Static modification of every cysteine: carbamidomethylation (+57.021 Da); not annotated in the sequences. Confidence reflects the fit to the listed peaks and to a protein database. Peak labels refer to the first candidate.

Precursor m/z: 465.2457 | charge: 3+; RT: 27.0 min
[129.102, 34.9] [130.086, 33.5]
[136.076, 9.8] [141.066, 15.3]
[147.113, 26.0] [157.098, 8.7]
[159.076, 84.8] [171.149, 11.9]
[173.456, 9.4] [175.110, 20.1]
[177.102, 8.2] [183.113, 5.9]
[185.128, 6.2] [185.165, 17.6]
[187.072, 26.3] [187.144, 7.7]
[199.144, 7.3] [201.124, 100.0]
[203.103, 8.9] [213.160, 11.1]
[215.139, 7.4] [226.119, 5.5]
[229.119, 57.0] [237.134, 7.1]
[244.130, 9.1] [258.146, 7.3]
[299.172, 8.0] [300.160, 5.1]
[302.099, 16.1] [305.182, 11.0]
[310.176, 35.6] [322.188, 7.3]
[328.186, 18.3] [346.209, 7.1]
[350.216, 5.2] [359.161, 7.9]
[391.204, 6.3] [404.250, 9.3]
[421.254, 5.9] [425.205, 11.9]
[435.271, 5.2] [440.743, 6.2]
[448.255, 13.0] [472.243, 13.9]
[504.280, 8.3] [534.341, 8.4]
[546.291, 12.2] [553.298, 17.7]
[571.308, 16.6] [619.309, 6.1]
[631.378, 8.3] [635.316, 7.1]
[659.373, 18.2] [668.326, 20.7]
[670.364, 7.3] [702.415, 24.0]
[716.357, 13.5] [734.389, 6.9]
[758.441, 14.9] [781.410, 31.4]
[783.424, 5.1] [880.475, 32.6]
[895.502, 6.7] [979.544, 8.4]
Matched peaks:
y1 +K 147.11
y2 +Y 310.18
y3 +D 425.21
y4 +K 553.30
y5 +D 668.33
y6 +L 781.41
y7 +V 880.48
y7^2+ 440.74
y8 +V 979.54
b2 +DA 187.07
b3 +D 302.10
y1-18 129.10
y1-17 130.09
a2 159.08
internal DLV 328.19
internal LDKD 472.24
imm(Y) 136.08
Possible sequences:
1. DADLVVLDKDYK, 99%
Molecular formula: C62H100N14O22 | Monoisotopic mass: 1392.7137 Da | Mass error: +1.2 ppm | Explained intensity: 42% | Bond coverage: 10 of 11 | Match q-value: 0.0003 | Measured neutral mass: 1392.715 Da | Order not fixed by the main ion series: D1-A2
Probable second peptide in the scan: TTLALHVIAEAQK, charge 3, m/z 465.60; its peaks: b2 203.10, y3 346.21, y5 546.29, y6 659.37, y7 758.44, y8 895.50

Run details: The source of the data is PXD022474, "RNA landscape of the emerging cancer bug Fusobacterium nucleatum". Sample species: Fusobacterium nucleatum subsp. nucleatum ATCC 23726. Recorded for this sample: strain: ATCC 23726. Digestion of the proteins employed trypsin. Tandem mass spectra were obtained on Orbitrap Fusion by means of HCD fragmentation.